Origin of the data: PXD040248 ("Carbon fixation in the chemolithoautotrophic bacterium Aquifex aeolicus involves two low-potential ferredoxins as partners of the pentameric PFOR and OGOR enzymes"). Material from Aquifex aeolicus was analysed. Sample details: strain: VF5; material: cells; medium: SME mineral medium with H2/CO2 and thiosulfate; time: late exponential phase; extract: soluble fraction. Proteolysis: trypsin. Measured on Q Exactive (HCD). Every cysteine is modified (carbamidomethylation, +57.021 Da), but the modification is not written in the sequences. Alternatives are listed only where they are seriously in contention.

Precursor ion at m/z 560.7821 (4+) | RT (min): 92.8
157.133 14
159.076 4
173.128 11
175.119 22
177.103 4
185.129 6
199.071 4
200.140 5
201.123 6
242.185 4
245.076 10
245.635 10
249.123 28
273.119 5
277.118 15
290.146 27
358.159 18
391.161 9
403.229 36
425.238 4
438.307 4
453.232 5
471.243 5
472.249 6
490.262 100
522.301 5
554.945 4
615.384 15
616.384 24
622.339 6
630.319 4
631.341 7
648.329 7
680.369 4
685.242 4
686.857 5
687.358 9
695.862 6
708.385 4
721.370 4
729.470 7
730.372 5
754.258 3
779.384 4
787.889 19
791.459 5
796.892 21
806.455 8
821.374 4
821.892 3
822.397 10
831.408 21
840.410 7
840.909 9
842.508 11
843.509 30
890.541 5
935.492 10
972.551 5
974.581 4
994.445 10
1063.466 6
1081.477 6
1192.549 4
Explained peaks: 175.119 -> y1 +R, 290.146 -> y2 +D, 403.229 -> y3 +L, 490.262 -> y4 +S, 245.635 -> y4^2, 648.329 -> y6 +SA, 245.076 -> b2 +ED, 358.159 -> b3 +L, 471.243 -> b4 +I, 631.341 -> b11^2, 695.862 -> b12^2 +E, 796.892 -> b14^2 +SD, 840.410 -> b15^2 +S, 273.119 -> y2-NH3, 472.249 -> y4-H2O, 630.319 -> y6-H2O, 453.232 -> b4-H2O, 791.459 -> b7-H2O, 890.541 -> b8-H2O, 622.339 -> b11-H2O^2, 686.857 -> b12-H2O^2, 730.372 -> b13-H2O^2, 787.889 -> b14-H2O^2, 831.408 -> b15-H2O^2, 159.076 -> int SA, 173.128 -> int SL-CO, 201.123 -> int SL, 242.185 -> int IK, 438.307 -> int KPLV, 687.358 -> b12-H2O^2 13C, 840.909 -> b15^2 13C
First choice: EDLIKPLVSHEESDSASLDR
Posterior probability: 99%
Modifications: none | Elemental formula: C94H154N26O37 | Theoretical neutral mass: 2239.0968 Da | Precursor mass error: +1.1 ppm | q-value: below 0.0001 | Observed mass: 2239.099 Da | Order not fixed by the main ion series: E1-D2, K5-E11, S13-D14